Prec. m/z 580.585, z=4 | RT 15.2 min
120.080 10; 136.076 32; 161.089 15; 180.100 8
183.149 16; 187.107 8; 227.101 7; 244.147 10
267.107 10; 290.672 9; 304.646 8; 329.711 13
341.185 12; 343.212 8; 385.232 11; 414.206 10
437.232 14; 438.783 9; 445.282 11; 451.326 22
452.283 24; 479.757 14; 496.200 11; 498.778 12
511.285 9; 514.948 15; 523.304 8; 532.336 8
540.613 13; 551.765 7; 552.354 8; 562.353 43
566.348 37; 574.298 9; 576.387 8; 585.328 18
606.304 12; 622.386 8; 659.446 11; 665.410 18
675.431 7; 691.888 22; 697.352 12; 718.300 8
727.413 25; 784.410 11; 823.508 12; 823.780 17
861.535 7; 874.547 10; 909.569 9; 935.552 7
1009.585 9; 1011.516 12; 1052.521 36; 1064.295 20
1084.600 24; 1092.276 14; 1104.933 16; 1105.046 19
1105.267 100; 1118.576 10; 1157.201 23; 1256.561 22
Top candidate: [TMTpro]-FQFLYDVQVPIVDK[TMTpro]
Reliability: high
Formula: C99[13C]14H173N19[15N]4O28 | Backbone bonds with an ion: 6 of 13 | Measured neutral mass: 2318.311 Da
Interpreted peaks:
120.08: imm F
136.08: imm Y
451.33: y1
452.28: b1
552.35: a2
566.35: y2
665.41: y3
727.41: b3
1118.58: b6

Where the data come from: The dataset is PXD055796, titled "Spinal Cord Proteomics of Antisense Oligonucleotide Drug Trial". Sample organism: Homo sapiens. Sample details: run type: fraction series; material: spinal cord tissue; extract: high-pH reversed-phase peptide fraction; fraction: 24. The enzyme used for digestion was trypsin. Note that the data were acquired on Orbitrap Astral with HCD fragmentation.